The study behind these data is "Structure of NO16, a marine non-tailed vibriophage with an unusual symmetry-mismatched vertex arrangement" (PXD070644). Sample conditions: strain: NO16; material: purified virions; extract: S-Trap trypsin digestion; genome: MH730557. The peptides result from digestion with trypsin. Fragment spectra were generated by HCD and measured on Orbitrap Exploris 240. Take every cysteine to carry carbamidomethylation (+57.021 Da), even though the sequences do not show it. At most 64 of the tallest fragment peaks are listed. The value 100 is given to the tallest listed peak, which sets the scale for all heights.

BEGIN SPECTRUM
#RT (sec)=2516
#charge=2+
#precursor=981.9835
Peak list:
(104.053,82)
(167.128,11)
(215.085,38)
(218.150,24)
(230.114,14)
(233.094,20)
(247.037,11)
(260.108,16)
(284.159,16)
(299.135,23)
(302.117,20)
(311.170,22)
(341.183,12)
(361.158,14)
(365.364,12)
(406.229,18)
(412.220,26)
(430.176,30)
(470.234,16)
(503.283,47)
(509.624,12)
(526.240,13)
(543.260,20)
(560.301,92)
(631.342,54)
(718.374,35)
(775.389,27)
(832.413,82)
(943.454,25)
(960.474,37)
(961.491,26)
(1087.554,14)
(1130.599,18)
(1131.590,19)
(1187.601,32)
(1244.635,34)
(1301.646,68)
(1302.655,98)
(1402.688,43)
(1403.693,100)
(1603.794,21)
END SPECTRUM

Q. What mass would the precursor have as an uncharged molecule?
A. 1961.952 Da. Working: subtract the proton mass 1.00728 from the m/z, then multiply by 2.

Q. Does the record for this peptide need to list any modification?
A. The answer is no.

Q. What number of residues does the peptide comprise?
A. 23 residues long.

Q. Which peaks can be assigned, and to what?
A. 218.150 y2+ +AK, 406.229 y4+ +ST, 503.283 y5+ +P, 560.301 y6+ +G, 631.342 y7+ +A, 718.374 y8+ +S, 775.389 y9+ +G, 832.413 y10+ +G, 960.474 y11+ +Q, 1130.599 y13+ +GL, 1187.601 y14+ +G, 1244.635 y15+ +G, 1301.646 y16+ +G, 1402.688 y17+ +T, 260.108 b3+ +GAM, 361.158 b4+ +T, 943.454 y11-NH3+, 430.176 b5-H2O+, 543.260 b6-H2O+, 215.085 MT-H2O internal, 233.094 MT internal, 104.053 imm M, 1302.655 y16+ isotope

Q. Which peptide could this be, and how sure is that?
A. GAMTSLTGGGGLQGGSAGPSTAK, firm

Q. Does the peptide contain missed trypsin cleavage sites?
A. None.